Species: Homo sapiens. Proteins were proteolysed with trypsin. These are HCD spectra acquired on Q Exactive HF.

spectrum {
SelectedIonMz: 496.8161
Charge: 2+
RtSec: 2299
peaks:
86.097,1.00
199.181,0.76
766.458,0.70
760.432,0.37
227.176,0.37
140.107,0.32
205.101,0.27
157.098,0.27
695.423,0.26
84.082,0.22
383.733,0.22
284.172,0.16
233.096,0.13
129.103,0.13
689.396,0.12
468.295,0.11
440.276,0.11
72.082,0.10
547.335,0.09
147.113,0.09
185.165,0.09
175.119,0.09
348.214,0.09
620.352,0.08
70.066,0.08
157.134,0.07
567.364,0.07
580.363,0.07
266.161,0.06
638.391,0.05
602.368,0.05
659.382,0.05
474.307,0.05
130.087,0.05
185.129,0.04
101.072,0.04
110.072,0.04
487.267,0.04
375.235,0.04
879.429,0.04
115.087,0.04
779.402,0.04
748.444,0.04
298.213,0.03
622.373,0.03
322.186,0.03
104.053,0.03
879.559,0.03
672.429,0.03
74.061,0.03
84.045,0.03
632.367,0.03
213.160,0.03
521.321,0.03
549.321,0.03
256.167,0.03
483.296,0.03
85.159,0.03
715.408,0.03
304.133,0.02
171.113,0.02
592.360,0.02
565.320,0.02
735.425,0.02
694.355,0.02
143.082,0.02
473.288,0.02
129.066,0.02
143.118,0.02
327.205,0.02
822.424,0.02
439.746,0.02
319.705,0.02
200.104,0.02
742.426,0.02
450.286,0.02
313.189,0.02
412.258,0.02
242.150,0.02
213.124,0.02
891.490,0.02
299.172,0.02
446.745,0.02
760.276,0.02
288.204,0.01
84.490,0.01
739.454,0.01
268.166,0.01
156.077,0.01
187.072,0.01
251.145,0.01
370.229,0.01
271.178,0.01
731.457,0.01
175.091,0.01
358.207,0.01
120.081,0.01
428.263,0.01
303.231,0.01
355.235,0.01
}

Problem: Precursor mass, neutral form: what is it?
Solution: 991.618 Da, the result of (m/z minus 1.00728) times 2.

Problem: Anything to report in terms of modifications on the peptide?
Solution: Yes, the following: propionylation on K7.

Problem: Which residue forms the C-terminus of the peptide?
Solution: Lysine (K).

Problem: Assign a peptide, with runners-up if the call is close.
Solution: LLAGAVK[+56.0262]HK
Match probability: 90%

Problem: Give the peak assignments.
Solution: {"y1+": 147.11, "y2+": 284.17, "y3+": 468.30, "y4+": 567.36, "y5++": 319.71, "y6+": 695.42, "y6++": 348.21, "y7+": 766.46, "y7++": 383.73, "y8++": 440.28, "b2+": 227.18, "b3+": 298.21, "b4+": 355.24, "y1-H2O+": 129.10, "y1-NH3+": 130.09, "y2-H2O+": 266.16, "y3-H2O+": 450.29, "a2+": 199.18, "int. AG-CO": 101.07, "int. AG": 129.07, "int. AV-CO": 143.12, "int. LA-CO": 157.13, "int. AV": 171.11, "int. LA": 185.13, "int. AGA": 200.10, "int. LAG": 242.15, "int. AGAV": 299.17, "int. LAGA": 313.19, "int. K[+56.0262]H": 322.19, "int. GAVK[+56.0262]": 412.26, "imm V": 72.08, "imm K-NH3": 84.08, "imm L/I": 86.10, "imm H": 110.07}